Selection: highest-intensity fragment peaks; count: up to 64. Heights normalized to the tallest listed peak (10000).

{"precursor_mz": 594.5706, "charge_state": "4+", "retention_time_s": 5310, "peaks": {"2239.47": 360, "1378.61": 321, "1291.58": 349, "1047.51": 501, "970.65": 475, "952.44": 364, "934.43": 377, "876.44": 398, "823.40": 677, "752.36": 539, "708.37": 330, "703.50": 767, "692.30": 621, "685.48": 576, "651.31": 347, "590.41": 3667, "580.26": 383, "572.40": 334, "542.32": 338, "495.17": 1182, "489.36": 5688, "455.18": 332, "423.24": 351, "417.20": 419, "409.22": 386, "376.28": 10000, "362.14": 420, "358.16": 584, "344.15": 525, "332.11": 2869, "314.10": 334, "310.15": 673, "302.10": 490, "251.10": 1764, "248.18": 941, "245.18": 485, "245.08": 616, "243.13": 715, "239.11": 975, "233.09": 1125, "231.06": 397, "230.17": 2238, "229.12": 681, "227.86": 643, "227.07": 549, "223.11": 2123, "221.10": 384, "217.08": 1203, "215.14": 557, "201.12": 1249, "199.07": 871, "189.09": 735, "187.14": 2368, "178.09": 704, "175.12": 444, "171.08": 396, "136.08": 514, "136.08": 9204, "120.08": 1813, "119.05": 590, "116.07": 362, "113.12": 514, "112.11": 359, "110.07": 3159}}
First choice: YSEDLELDDAVHTAILTLK(tmt) - 0.90
PTMs: a TMT 6/10/11-plex tag on K19
Molecular formula: C103[13C]4H172N23[15N]O36
Mass error: +2.6 ppm
Explained intensity: 81%
Bond coverage: 6 of 18
Protein match: Proteasome subunit alpha type-2 (Prosalpha2, P40301)
Position in protein: 178-196
Interpreted peaks: 376.28 = y1 +K(tmt); 489.36 = y2 +L; 245.18 = y2^2; 590.41 = y3 +T; 703.50 = y4 +L; 251.10 = b2 +YS; 495.17 = b4 +ED; 572.40 = y3-H2O; 685.48 = y4-H2O; 970.65 = y7-H2O; 233.09 = b2-H2O; 362.14 = b3-H2O; 223.11 = a2; 187.14 = int LT-CO; 189.09 = int SE-CO; 199.07 = int SE-H2O; 201.12 = int DL-CO; 215.14 = int LT; 217.08 = int SE; 221.10 = int HT-H2O; 227.07 = int ED-H2O; 229.12 = int DL; 231.06 = int DD; 239.11 = int HT; 243.13 = int LE; 245.08 = int ED; 302.10 = int DDA; 310.15 = int HTA; 314.10 = int SED-H2O; 332.11 = int SED; 344.15 = int LDD; 358.16 = int EDL; 409.22 = int AVHT; 423.24 = int HTAI; 110.07 = H immonium; 136.08 = Y immonium; 230.17 = whole tag

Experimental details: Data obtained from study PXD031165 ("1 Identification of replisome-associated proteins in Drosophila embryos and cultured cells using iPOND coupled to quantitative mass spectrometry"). Organism: Drosophila melanogaster. The sample: extract: iPOND streptavidin pull-down of EdU-labelled nascent chromatin; multiplexed conditions: EdU pulse and thymidine chase replicates. Proteolysis was carried out with trypsin. MS2 fragmentation method: HCD.